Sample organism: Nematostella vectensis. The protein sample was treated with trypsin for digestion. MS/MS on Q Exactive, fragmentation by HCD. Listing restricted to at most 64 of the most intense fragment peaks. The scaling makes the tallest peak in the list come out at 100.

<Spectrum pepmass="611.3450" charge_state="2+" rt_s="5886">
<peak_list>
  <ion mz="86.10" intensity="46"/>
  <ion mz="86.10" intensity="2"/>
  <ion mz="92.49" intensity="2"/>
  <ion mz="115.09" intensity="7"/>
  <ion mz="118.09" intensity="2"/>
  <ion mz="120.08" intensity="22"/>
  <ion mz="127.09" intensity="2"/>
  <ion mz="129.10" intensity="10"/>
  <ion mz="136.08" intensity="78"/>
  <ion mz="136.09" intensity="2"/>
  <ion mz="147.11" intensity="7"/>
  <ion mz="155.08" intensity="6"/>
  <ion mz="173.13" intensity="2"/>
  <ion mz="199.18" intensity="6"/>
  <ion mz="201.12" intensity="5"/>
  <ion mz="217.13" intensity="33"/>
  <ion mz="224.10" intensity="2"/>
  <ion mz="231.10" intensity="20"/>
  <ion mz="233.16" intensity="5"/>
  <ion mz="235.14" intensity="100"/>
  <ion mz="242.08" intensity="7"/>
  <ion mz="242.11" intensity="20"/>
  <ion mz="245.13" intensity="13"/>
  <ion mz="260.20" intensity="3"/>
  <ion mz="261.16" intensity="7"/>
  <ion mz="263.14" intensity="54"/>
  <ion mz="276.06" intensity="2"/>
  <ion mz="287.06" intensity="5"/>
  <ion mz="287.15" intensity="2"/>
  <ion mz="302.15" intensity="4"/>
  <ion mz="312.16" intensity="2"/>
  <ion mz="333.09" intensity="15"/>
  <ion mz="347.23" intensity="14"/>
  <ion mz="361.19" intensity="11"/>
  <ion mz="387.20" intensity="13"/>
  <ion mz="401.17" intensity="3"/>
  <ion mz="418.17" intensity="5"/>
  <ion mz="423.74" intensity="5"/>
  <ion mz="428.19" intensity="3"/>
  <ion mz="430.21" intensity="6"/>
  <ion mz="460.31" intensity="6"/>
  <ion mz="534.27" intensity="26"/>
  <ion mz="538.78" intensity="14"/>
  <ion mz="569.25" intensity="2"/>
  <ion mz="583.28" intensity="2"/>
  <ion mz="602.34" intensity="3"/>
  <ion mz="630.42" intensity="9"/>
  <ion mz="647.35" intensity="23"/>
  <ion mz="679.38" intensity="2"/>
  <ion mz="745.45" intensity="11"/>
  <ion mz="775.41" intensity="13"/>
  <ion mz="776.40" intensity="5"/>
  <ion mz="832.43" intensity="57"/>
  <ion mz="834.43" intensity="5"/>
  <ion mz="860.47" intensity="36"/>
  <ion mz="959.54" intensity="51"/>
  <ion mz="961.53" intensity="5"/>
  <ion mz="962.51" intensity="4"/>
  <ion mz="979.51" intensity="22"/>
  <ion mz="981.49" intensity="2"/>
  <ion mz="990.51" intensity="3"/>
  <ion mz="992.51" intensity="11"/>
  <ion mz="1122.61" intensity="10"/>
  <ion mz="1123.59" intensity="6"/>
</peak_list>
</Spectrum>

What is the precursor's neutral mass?
It comes to 1220.675 Da, via (m/z − 1.00728) × 2.

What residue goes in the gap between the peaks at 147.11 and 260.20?
The gap is 113.09, which matches leucine or isoleucine (L/I), residue mass 113.08.

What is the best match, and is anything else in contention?
VYVDDGLISLK (0.99)

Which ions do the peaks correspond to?
imm(L/I) at 86.10, y1-18 at 129.10, imm(Y) at 136.08, y1 at 147.11, internal IS-28 at 173.13, internal IS at 201.12, a2 at 235.14, b2-18 at 245.13, y2 at 260.20, b2 at 263.14, y3 at 347.23, internal DDGL at 401.17, y4 at 460.31, parent-18^2 at 602.34, y6 at 630.42, y7 at 745.45, y8 at 860.47, y9 at 959.54, y10 at 1122.61

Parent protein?
Pyruvate kinase (NEMVEDRAFT_v1g157664, A7RER9), residues 169 to 179.

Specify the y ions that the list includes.
y1, y2, y3, y4, y6, y7, y8, y9 and y10.

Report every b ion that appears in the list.
b2.

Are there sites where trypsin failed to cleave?
No missed cleavages.